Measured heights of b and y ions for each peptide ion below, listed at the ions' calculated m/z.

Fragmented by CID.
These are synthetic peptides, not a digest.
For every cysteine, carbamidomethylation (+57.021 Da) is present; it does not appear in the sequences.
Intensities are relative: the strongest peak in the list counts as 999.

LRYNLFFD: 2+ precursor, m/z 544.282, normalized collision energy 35
m/z 270.192 intensidad 30 [b2]
m/z 281.113 intensidad 420 [y2]
m/z 404.229 intensidad 70 [b6(2+)]
m/z 428.182 intensidad 120 [y3]
m/z 433.256 intensidad 20 [b3]
m/z 477.763 intensidad 999 [b7(2+)]
m/z 487.740 intensidad 60 [y7(2+)]
m/z 660.383 intensidad 230 [b5]
m/z 807.451 intensidad 719 [b6]
m/z 818.372 intensidad 40 [y6]
m/z 954.520 intensidad 90 [b7]

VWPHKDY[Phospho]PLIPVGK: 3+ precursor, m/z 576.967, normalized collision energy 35
m/z 286.155 intensidad 90 [b2]
m/z 362.242 intensidad 10 [y7(2+)]
m/z 400.255 intensidad 40 [y4]
m/z 483.757 intensidad 10 [y8(2+)]
m/z 503.713 intensidad 20 [b7(2+)]
m/z 513.340 intensidad 20 [y5]
m/z 520.267 intensidad 10 [b4]
m/z 541.270 intensidad 10 [y9(2+)]
m/z 552.239 intensidad 10 [b8(2+)]
m/z 605.318 intensidad 20 [y10(2+)]
m/z 608.781 intensidad 10 [b9(2+)]
m/z 665.323 intensidad 10 [b10(2+)]
m/z 673.847 intensidad 30 [y11(2+)]
m/z 713.850 intensidad 20 [b11(2+)]
m/z 722.373 intensidad 999 [y12(2+)]
m/z 791.895 intensidad 10 [b13(2+)]
m/z 815.413 intensidad 10 [y13(2+)]

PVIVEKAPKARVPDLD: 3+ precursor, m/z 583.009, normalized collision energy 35
m/z 197.128 intensidad 60 [b2]
m/z 310.213 intensidad 30 [b3]
m/z 409.281 intensidad 20 [b4]
m/z 459.209 intensidad 20 [y4]
m/z 481.805 intensidad 20 [b9(2+)]
m/z 505.785 intensidad 80 [y9(2+)]
m/z 517.324 intensidad 60 [b10(2+)]
m/z 538.324 intensidad 160 [b5]
m/z 541.304 intensidad 90 [y10(2+)]
m/z 558.277 intensidad 40 [y5]
m/z 595.374 intensidad 10 [b11(2+)]
m/z 605.351 intensidad 90 [y11(2+)]
m/z 666.419 intensidad 20 [b6]
m/z 669.872 intensidad 60 [y12(2+)]
m/z 693.435 intensidad 10 [b13(2+)]
m/z 714.378 intensidad 10 [y6]
m/z 719.407 intensidad 240 [y13(2+)]
m/z 737.456 intensidad 30 [b7]
m/z 750.948 intensidad 90 [b14(2+)]
m/z 775.949 intensidad 999 [y14(2+)]
m/z 785.415 intensidad 20 [y7]
m/z 807.490 intensidad 110 [b15(2+)]
m/z 825.483 intensidad 150 [y15(2+)]
m/z 1010.563 intensidad 40 [y9]

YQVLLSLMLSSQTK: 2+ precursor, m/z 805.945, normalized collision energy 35
m/z 248.160 intensidad 10 [y2]
m/z 292.129 intensidad 160 [b2]
m/z 376.219 intensidad 40 [y3]
m/z 391.198 intensidad 160 [b3]
m/z 454.250 intensidad 30 [y8(2+)]
m/z 463.251 intensidad 200 [y4]
m/z 497.766 intensidad 20 [y9(2+)]
m/z 504.282 intensidad 170 [b4]
m/z 550.283 intensidad 260 [y5]
m/z 610.850 intensidad 10 [y11(2+)]
m/z 617.366 intensidad 290 [b5]
m/z 660.384 intensidad 60 [y12(2+)]
m/z 663.367 intensidad 370 [y6]
m/z 704.398 intensidad 210 [b6]
m/z 724.413 intensidad 40 [y13(2+)]
m/z 794.408 intensidad 460 [y7]
m/z 817.482 intensidad 160 [b7]
m/z 907.492 intensidad 539 [y8]
m/z 948.522 intensidad 150 [b8]
m/z 994.524 intensidad 999 [y9]
m/z 1061.606 intensidad 200 [b9]
m/z 1107.608 intensidad 490 [y10]
m/z 1148.638 intensidad 250 [b10]
m/z 1220.692 intensidad 330 [y11]
m/z 1235.670 intensidad 40 [b11]
m/z 1319.760 intensidad 310 [y12]
m/z 1363.729 intensidad 30 [b12]
m/z 1464.777 intensidad 60 [b13]

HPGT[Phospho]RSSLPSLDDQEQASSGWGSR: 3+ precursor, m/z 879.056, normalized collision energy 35
m/z 319.172 intensidad 100 [y3]
m/z 358.647 intensidad 10 [b6(2+)]
m/z 458.705 intensidad 30 [b8(2+)]
m/z 473.154 intensidad 20 [b4]
m/z 505.252 intensidad 60 [y4]
m/z 507.232 intensidad 20 [b9(2+)]
m/z 532.741 intensidad 30 [y10(2+)]
m/z 550.748 intensidad 30 [b10(2+)]
m/z 562.273 intensidad 170 [y5]
m/z 596.771 intensidad 30 [y11(2+)]
m/z 607.290 intensidad 90 [b11(2+)]
m/z 629.256 intensidad 20 [b5]
m/z 649.305 intensidad 210 [y6]
m/z 654.284 intensidad 40 [y12(2+)]
m/z 664.803 intensidad 190 [b12(2+)]
m/z 711.798 intensidad 30 [y13(2+)]
m/z 716.288 intensidad 40 [b6]
m/z 722.317 intensidad 130 [b13(2+)]
m/z 736.337 intensidad 380 [y7]
m/z 768.340 intensidad 60 [y14(2+)]
m/z 786.346 intensidad 150 [b14(2+)]
m/z 803.320 intensidad 70 [b7]
m/z 807.374 intensidad 330 [y8]
m/z 811.856 intensidad 40 [y15(2+)]
m/z 850.867 intensidad 200 [b15(2+)]
m/z 860.382 intensidad 999 [y16(2+)]
m/z 914.897 intensidad 90 [b16(2+)]
m/z 916.404 intensidad 460 [b8]
m/z 935.433 intensidad 210 [y9]
m/z 950.415 intensidad 120 [b17(2+)]
m/z 960.440 intensidad 40 [y18(2+)]
m/z 993.931 intensidad 40 [b18(2+)]
m/z 1037.447 intensidad 20 [b19(2+)]
m/z 1064.476 intensidad 170 [y10]
m/z 1065.958 intensidad 110 [b20(2+)]
m/z 1082.007 intensidad 190 [y20(2+)]
m/z 1100.488 intensidad 10 [b10]
m/z 1158.998 intensidad 110 [b21(2+)]
m/z 1172.514 intensidad 40 [y21(2+)]
m/z 1187.508 intensidad 30 [b22(2+)]
m/z 1192.534 intensidad 320 [y11]
m/z 1201.024 intensidad 839 [y22(2+)]
m/z 1213.573 intensidad 20 [b11]
m/z 1231.024 intensidad 20 [b23(2+)]
m/z 1249.551 intensidad 150 [y23(2+)]
m/z 1307.561 intensidad 150 [y12]
m/z 1328.599 intensidad 30 [b12]
m/z 1422.588 intensidad 70 [y13]
m/z 1443.626 intensidad 10 [b13]
m/z 1535.672 intensidad 20 [y14]
m/z 1622.704 intensidad 20 [y15]
m/z 1719.757 intensidad 50 [y16]

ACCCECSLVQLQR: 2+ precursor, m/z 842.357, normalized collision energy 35
m/z 303.178 intensidad 110 [y2]
m/z 392.106 intensidad 30 [b3]
m/z 416.262 intensidad 290 [y3]
m/z 544.320 intensidad 999 [y4]
m/z 552.136 intensidad 30 [b4]
m/z 643.389 intensidad 440 [y5]
m/z 681.179 intensidad 70 [b5]
m/z 726.823 intensidad 330 [y11(2+)]
m/z 756.473 intensidad 120 [y6]
m/z 806.839 intensidad 60 [y12(2+)]
m/z 928.242 intensidad 40 [b7]
m/z 1003.535 intensidad 240 [y8]
m/z 1041.326 intensidad 210 [b8]
m/z 1132.578 intensidad 120 [y9]
m/z 1140.394 intensidad 569 [b9]
m/z 1268.453 intensidad 220 [b10]
m/z 1292.609 intensidad 110 [y10]
m/z 1381.537 intensidad 200 [b11]
m/z 1452.639 intensidad 80 [y11]
m/z 1509.595 intensidad 150 [b12]

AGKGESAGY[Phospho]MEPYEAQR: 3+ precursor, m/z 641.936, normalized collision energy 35
m/z 257.161 intensidad 20 [b3]
m/z 301.151 intensidad 20 [b7(2+)]
m/z 303.178 intensidad 30 [y2]
m/z 329.661 intensidad 10 [b8(2+)]
m/z 333.664 intensidad 20 [y5(2+)]
m/z 374.215 intensidad 90 [y3]
m/z 382.190 intensidad 699 [y6(2+)]
m/z 443.225 intensidad 40 [b5]
m/z 446.712 intensidad 20 [y7(2+)]
m/z 451.176 intensidad 60 [b9(2+)]
m/z 503.257 intensidad 210 [y4]
m/z 512.232 intensidad 60 [y8(2+)]
m/z 516.696 intensidad 130 [b10(2+)]
m/z 530.257 intensidad 40 [b6]
m/z 581.218 intensidad 929 [b11(2+)]
m/z 601.294 intensidad 70 [b7]
m/z 629.744 intensidad 420 [b12(2+)]
m/z 633.747 intensidad 50 [y9(2+)]
m/z 658.315 intensidad 20 [b8]
m/z 662.257 intensidad 40 [y10(2+)]
m/z 666.321 intensidad 140 [y5]
m/z 697.776 intensidad 20 [y11(2+)]
m/z 711.276 intensidad 60 [b13(2+)]
m/z 741.292 intensidad 30 [y12(2+)]
m/z 763.373 intensidad 999 [y6]
m/z 775.797 intensidad 70 [b14(2+)]
m/z 805.813 intensidad 20 [y13(2+)]
m/z 811.316 intensidad 50 [b15(2+)]
m/z 834.324 intensidad 20 [y14(2+)]
m/z 875.345 intensidad 90 [b16(2+)]
m/z 892.416 intensidad 80 [y7]
m/z 898.371 intensidad 30 [y15(2+)]
m/z 901.345 intensidad 100 [b9]
m/z 926.882 intensidad 10 [y16(2+)]
m/z 1023.456 intensidad 30 [y8]
m/z 1032.386 intensidad 70 [b10]
m/z 1161.428 intensidad 290 [b11]

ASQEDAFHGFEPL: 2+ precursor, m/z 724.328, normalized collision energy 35
m/z 229.155 intensidad 260 [y2]
m/z 358.197 intensidad 50 [y3]
m/z 416.178 intensidad 20 [b4]
m/z 531.205 intensidad 40 [b5]
m/z 545.733 intensidad 10 [b10(2+)]
m/z 602.242 intensidad 30 [b6]
m/z 610.254 intensidad 50 [b11(2+)]
m/z 645.293 intensidad 60 [y11(2+)]
m/z 658.781 intensidad 140 [b12(2+)]
m/z 688.810 intensidad 10 [y12(2+)]
m/z 699.346 intensidad 60 [y6]
m/z 749.310 intensidad 20 [b7]
m/z 846.414 intensidad 50 [y7]
m/z 886.369 intensidad 40 [b8]
m/z 917.452 intensidad 50 [y8]
m/z 1032.479 intensidad 60 [y9]
m/z 1090.459 intensidad 270 [b10]
m/z 1161.521 intensidad 40 [y10]
m/z 1219.501 intensidad 999 [b11]